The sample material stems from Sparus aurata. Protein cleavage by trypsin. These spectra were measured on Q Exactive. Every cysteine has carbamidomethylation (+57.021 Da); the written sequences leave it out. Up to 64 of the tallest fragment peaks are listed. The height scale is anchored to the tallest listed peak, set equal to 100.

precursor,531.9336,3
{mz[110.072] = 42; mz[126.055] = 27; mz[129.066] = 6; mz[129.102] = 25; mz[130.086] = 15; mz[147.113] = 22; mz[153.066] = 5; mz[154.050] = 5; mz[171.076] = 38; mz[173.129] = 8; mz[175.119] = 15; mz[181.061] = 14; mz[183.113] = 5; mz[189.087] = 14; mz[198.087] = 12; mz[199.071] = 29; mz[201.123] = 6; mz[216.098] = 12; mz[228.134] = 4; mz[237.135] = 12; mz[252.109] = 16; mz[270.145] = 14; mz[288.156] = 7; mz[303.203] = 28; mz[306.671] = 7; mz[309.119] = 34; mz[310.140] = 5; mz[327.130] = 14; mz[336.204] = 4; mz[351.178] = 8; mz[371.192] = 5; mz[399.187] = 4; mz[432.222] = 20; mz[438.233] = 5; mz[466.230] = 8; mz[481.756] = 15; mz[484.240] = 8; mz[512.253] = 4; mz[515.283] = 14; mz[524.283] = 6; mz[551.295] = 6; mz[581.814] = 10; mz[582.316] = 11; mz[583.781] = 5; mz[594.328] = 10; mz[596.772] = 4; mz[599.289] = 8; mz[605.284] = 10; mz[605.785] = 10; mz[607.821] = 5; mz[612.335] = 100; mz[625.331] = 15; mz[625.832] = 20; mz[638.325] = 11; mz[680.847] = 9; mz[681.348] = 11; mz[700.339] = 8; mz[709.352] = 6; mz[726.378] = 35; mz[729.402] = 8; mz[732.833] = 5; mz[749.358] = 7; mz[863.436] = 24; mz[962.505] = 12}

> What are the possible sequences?
ESQSTVVHNPPDGVK - 99%

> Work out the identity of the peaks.
110.07: imm(H), 129.10: y1-H2O, 130.09: y1-NH3, 147.11: y1, 173.13: internal TV-CO, 183.11: internal TV-H2O, 189.09: a2, 198.09: internal SQ-H2O, 199.07: b2-H2O, 201.12: internal TV, 216.10: internal SQ, 237.14: internal VH, 252.11: internal HN, 270.15: internal STV-H2O, 288.16: internal STV, 303.20: y3, 306.67: y6++, 310.14: internal PPD, 327.13: b3-H2O, 336.20: internal VVH, 351.18: internal VHN, 432.22: y8++, 466.23: internal PPDGV, 481.76: y9++, 515.28: y5, 581.81: y11++, 582.32: y11++ 13C, 594.33: y6-H2O, 612.34: y6, 625.33: y12++, 625.83: y12++ 13C, 680.85: y13-NH3++, 681.35: y13-NH3++ 13C, 709.35: y7-NH3, 726.38: y7, 863.44: y8, 962.51: y9

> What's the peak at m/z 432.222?
Ion: y8++. m/z: 432.222. Corresponds to the last 8 residues (HNPPDGVK), charge 2+.